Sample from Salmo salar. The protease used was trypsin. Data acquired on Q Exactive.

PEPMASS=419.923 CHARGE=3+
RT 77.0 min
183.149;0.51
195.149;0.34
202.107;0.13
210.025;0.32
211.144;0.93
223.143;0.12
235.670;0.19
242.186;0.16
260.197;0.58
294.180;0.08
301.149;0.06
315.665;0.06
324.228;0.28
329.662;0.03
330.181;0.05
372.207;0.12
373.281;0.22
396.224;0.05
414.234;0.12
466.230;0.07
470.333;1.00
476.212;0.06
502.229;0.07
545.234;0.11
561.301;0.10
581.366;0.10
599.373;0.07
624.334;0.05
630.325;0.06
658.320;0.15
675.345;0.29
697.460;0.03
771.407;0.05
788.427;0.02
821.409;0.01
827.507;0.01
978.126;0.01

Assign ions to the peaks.
260.197 -> y2 +IK, 373.281 -> y3 +L, 470.333 -> y4 +P, 235.670 -> y4^2, 697.460 -> y6 +NL, 242.186 -> b2 +LK, 414.234 -> b4 +GD, 561.301 -> b5 +F, 675.345 -> b6 +N, 788.427 -> b7 +L, 827.507 -> y7-17, 396.224 -> b4-18, 658.320 -> b6-17, 329.662 -> b6-17^2, 771.407 -> b7-17, 183.149 -> internal LP-28, 211.144 -> internal LP, 301.149 -> internal KGD, 324.228 -> internal LPL

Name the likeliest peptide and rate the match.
{"LKGDFNLPLIK": "confident"}

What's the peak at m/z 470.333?
The peak at m/z 470.333 comes from y4, that is, the last 4 residues (PLIK), charge 1+.